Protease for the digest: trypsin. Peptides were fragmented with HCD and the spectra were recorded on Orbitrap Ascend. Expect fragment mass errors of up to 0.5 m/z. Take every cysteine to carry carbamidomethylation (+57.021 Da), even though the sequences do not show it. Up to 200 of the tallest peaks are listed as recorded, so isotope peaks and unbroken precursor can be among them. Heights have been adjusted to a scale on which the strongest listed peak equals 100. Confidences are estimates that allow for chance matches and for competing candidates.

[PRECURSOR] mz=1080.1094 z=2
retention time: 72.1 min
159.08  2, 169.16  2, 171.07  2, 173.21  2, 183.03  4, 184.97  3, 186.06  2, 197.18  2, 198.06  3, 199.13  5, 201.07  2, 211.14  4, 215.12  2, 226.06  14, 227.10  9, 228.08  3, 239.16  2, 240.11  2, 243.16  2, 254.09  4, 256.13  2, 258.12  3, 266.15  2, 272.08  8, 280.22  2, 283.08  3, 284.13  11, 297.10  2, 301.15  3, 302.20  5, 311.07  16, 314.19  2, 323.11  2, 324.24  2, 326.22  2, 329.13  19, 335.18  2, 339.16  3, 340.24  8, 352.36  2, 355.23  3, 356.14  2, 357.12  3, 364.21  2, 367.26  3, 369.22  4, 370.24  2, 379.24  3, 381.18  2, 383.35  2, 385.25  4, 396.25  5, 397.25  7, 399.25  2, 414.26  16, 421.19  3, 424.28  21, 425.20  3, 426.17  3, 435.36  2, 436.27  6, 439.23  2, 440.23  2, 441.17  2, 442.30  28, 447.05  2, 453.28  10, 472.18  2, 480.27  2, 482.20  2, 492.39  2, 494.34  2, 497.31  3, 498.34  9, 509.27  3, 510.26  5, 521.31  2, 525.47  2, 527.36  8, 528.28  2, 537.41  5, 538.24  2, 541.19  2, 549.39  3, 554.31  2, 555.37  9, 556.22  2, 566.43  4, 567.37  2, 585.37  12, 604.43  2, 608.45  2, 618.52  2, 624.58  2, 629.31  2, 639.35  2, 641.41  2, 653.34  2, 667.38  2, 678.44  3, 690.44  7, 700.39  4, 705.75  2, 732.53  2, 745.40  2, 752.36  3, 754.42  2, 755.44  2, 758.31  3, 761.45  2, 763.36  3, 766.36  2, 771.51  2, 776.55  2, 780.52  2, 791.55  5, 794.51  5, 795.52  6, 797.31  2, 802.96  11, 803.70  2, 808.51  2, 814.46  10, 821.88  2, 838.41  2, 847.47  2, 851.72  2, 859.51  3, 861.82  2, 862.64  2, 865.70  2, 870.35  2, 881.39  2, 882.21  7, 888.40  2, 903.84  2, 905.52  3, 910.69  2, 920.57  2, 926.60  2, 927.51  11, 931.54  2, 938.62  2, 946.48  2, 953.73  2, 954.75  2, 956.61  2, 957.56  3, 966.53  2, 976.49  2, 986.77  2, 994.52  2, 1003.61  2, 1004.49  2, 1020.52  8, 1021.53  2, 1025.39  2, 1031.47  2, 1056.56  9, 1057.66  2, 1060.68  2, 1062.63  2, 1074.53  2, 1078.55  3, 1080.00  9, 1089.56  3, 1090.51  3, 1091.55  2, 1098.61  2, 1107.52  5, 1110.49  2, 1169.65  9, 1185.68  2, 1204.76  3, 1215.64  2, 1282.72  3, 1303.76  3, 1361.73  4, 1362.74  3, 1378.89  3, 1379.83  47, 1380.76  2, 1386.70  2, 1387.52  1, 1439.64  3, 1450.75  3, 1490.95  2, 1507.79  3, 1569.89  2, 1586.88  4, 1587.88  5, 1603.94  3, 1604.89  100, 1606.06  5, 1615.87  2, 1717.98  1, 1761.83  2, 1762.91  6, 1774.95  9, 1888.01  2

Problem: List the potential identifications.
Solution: SAILGLPQPLLELNDSPVFK[+8.0142], very high, 99%

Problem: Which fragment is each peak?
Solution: 159.08 is b2, 254.09 is b3-H2O, 272.08 is b3, 284.13 is y2-H2O, 302.20 is y2, 367.26 is b4-H2O, 385.25 is b4, 414.26 is a5, 424.28 is b5-H2O, 425.20 is b5-H2O isotope, 442.30 is b5, 480.27 is y4-H2O, 498.34 is y4, 527.36 is a6, 537.41 is b6-H2O, 538.24 is b6-H2O isotope, 555.37 is b6, 556.22 is b6 isotope, 585.37 is y5, 690.44 is y12 2+, 700.39 is y6, 763.36 is b8-NH3, 780.52 is b8, 802.96 is y14 2+, 814.46 is y7, 927.51 is y8, 1056.56 is y9, 1057.66 is y9 isotope, 1169.65 is y10, 1204.76 is a12, 1282.72 is y11, 1361.73 is y12-H2O, 1379.83 is y12, 1380.76 is y12 isotope, 1507.79 is y13, 1586.88 is y14-H2O, 1587.88 is y14-NH3, 1604.89 is y14, 1606.06 is y14 isotope, 1774.95 is y16